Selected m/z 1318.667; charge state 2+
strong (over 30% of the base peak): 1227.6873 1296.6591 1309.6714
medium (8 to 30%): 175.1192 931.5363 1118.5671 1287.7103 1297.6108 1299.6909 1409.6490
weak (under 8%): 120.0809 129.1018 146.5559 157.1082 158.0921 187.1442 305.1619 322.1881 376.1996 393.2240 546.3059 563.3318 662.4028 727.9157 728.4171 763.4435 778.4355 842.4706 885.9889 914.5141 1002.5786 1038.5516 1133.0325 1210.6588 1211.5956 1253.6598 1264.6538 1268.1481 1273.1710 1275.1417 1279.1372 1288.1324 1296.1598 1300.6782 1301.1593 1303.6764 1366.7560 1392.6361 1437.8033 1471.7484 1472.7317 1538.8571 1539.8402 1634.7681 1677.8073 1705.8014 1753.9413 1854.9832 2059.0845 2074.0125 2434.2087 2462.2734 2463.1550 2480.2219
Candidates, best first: {"TLGEC(+57.02)GFTSQTARPQAPATVGLAFR": 0.99}
Molecular formula: C114H182N34O36S
Intensity explained: 54%
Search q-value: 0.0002
Protein match: Elongin-B (ELOB, Q15370)
Location: 56-80
Ions assigned:
1227.6873  y12
1309.6714  p-H2O++
175.1192  y1
1118.5671  y21++
931.5363  y9
1409.6490  b13
1002.5786  y10
563.3318  y5
1705.8014  b16
1038.5516  y20++
1366.7560  y13-NH3
1538.8571  y15-NH3
1753.9413  y17-NH3
1634.7681  b15
1211.5956  y23++
885.9889  y17++
322.1881  y2
1854.9832  y18-NH3
393.2240  y3
2074.0125  b20
1268.1481  y24++
305.1619  y2-NH3
120.0809  Imm-F
1392.6361  b13-NH3
376.1996  y3-NH3
662.4028  y6
763.4435  y7
1437.8033  y14-NH3
158.0921  y1-NH3
546.3059  y5-NH3
2059.0845  y20-NH3
842.4706  y16++
914.5141  y9-NH3
157.1082  y1-H2O
728.4171  y14++ isotope
187.1442  a2
778.4355  y15++
1210.6588  y12-NH3
1677.8073  a16
727.9157  y14++

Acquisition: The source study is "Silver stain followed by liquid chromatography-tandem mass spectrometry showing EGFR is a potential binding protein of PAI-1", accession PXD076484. This one is from Homo sapiens. Sample details: strain: Panc-1; material: pancreatic ductal adenocarcinoma cells; treatment: pull-down with bait Flag-PAI-1; extract: anti-Flag immunoprecipitate. The protease used was trypsin. Tandem mass spectra were obtained on Q Exactive Plus by means of HCD fragmentation.